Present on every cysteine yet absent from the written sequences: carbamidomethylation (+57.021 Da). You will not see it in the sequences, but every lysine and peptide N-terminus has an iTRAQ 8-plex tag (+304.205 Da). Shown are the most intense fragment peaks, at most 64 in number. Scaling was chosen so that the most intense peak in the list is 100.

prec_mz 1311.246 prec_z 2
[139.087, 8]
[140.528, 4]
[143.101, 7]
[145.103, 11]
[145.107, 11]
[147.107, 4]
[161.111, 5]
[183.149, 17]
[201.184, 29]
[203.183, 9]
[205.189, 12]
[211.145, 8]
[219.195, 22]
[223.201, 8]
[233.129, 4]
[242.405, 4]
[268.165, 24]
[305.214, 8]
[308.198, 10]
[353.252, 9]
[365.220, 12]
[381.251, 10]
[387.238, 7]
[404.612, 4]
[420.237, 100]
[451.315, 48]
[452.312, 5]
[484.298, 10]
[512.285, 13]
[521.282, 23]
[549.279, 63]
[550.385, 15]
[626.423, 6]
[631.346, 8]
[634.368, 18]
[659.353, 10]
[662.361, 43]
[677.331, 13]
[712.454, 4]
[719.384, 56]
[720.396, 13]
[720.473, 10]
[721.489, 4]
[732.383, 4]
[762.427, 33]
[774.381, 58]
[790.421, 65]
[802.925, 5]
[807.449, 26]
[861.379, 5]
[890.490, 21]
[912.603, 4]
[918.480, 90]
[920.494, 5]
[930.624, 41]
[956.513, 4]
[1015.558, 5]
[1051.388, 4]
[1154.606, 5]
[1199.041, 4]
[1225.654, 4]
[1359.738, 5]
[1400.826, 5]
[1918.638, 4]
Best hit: DELGAQPPLGFFDPLGLVK
P(correct): 99%
Modifications: only the fixed ones
Molecular formula: C109[13C]14H193N27[15N]2O33
Calculated mass: 2620.4726 Da
Share of listed intensity explained: 61%
Backbone bonds with an ion: 9 of 18
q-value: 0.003
From protein: Protein fucoxanthin chlorophyll a/c protein (PTTT1_LOCUS50574, A0A8J9X892)
Protein's organism: Phaeodactylum tricornutum
Neutral mass: 2620.477 Da
Order taken from the database: P7-D13, P14-L17
Peak assignments:
451.32  y1
550.39  y2
930.62  y6
420.24  b1
549.28  b2
662.36  b3
719.38  b4
790.42  b5
918.48  b6
521.28  a2
634.37  a3
762.43  a5
183.15  internal PL-CO
211.15  internal PL
268.17  internal PLG
308.20  internal PPL
512.29  internal PPLGF
659.35  internal PPLGFF

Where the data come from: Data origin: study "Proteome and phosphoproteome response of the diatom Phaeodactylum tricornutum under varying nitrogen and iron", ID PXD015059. Sample origin: Phaeodactylum tricornutum. Conditions of this sample: material: cells. Proteins were subjected to digestion with trypsin. Source instrument: LTQ Orbitrap Velos.